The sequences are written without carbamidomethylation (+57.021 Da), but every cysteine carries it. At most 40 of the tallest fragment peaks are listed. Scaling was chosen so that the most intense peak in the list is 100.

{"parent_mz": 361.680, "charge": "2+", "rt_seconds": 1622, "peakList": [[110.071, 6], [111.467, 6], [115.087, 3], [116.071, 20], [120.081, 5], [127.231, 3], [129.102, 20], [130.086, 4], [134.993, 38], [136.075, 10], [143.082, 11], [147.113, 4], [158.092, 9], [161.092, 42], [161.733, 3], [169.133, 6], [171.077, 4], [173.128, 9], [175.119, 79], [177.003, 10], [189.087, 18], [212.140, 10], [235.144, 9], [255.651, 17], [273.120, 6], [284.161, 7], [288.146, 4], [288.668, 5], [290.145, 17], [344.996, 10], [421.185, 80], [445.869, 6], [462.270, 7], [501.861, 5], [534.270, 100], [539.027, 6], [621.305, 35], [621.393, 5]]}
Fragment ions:
175.119,y1
290.145,y2
421.185,y3
534.270,y4
621.305,y5
189.087,b2
158.092,y1-NH3
273.120,y2-NH3
171.077,b2-H2O
284.161,b3-H2O
161.092,a2
Top hit: TSLMDR
Probability correct: 90%
Modified residues: none | Formula: C28H51N9O11S | Monoisotopic mass: 721.3429 Da | Intensity explained: 62% | Source protein: REST corepressor 3 (RCOR3, Q9P2K3) | Species: Homo sapiens | Order not fixed by the main ion series: none

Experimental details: The specimen is from Homo sapiens. The peptides result from digestion with trypsin. The fragments were produced by HCD.